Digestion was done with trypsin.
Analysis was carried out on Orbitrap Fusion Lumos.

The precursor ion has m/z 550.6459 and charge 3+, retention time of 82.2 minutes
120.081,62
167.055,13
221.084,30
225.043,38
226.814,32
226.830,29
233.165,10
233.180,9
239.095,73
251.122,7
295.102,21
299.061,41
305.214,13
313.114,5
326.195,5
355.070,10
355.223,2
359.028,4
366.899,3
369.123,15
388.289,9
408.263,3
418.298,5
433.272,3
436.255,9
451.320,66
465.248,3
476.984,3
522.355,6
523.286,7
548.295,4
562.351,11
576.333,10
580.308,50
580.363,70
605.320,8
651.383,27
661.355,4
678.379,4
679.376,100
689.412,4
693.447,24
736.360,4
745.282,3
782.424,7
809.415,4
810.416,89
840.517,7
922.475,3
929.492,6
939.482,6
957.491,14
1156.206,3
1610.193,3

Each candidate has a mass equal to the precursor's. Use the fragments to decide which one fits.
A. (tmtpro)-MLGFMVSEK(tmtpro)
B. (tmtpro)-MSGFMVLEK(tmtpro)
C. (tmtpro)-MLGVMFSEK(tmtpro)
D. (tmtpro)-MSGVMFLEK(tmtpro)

Candidate D: (tmtpro)-MSGVMFLEK(tmtpro). For the b and y ions, the match counts are 3 for A, 7 for B, 3 for C and 10 for D.

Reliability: secure
Fragment ions:
- F immonium, 120.081
- whole tag, 305.214
- a1+, 408.263
- b1+, 436.255
- y1+, 451.320
- b2+, 523.286
- y2-H2O+, 562.351
- b3+, 580.308
- y2+, 580.363
- a4+, 651.383
- b4+, 679.376
- y3+, 693.447
- a5+, 782.424
- b5+, 810.416
- y4+, 840.517
- a6+, 929.492
- b6-H2O+, 939.482
- b6+, 957.491